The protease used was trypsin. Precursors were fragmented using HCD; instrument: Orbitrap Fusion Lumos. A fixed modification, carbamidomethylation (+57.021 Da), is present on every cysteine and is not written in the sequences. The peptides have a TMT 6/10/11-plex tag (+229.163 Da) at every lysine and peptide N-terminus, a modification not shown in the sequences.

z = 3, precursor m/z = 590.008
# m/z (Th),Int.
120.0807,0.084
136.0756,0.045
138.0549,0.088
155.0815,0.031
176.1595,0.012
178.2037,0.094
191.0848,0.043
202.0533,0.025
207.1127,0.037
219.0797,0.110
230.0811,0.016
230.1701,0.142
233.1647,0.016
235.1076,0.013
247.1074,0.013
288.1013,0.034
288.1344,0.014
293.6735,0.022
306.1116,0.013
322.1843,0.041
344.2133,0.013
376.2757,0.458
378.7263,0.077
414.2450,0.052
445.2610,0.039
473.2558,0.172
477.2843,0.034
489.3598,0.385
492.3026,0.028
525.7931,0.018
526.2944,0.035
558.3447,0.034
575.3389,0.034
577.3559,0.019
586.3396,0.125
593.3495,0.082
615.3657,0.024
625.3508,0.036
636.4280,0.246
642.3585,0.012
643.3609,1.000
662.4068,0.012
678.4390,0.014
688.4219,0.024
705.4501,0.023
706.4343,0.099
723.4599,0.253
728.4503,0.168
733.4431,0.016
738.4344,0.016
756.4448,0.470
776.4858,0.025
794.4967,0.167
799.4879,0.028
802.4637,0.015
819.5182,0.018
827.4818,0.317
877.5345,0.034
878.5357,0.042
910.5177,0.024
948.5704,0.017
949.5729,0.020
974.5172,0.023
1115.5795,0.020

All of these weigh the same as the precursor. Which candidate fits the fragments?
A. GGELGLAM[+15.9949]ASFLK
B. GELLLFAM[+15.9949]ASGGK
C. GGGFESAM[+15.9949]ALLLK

GGELGLAM[+15.9949]ASFLK, choice A. Counting the matched b and y ions gives 12 for A, 2 for B and 3 for C.

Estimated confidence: 99%
Assignments:
643.36 b5
756.44 b6
376.28 y1
489.36 y2
827.48 b7
723.46 y4
636.43 y3
473.26 b3
728.45 a6
794.50 y5
230.17 intact tag
586.34 b4
219.08 AM[+15.9949] internal
706.43 y4-NH3
120.08 Imm-F
191.08 AM[+15.9949]-CO internal
445.26 a3
207.11 SF-CO internal
625.35 b5-H2O
558.34 a4
288.10 M[+15.9949]AS-H2O internal
877.53 y6-CH4SO
799.49 a7
776.49 y5-H2O
910.52 b8-CH4SO
615.37 a5
705.45 y4-H2O
974.52 b8
949.57 y7-CH4SO 13C
948.57 y7-CH4SO
738.43 b6-H2O
235.11 SF internal
306.11 M[+15.9949]AS internal
344.21 b2